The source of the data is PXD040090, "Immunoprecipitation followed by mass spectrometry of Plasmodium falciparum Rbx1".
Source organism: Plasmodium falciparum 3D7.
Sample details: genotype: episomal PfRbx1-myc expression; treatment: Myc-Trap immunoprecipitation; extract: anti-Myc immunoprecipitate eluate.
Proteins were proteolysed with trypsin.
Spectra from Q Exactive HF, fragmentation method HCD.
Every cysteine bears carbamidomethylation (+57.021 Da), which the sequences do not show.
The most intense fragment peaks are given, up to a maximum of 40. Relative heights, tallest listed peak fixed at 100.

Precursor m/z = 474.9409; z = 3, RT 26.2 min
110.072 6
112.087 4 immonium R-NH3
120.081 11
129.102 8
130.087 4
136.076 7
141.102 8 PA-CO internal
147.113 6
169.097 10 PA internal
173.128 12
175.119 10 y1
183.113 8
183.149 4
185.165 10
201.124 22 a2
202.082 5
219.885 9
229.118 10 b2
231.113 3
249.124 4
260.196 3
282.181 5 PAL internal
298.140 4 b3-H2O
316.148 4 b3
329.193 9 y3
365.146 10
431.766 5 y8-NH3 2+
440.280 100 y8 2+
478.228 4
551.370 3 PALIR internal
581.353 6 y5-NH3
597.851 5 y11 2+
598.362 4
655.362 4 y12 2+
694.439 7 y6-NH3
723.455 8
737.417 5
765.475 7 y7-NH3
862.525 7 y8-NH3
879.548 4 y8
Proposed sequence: IDSLDPALIRPGR
P(correct): 99%
PTMs: none | Elemental formula: C62H107N19O19 | Precursor error: +1.3 ppm | Matched intensity: 64% | Backbone bonds with an ion: 6 of 12 | Protein: 26S proteasome regulatory subunit 4 homolog (PF3D7_1008400, Q8IJW0) | Location: 342-354 | Taxon: Plasmodium falciparum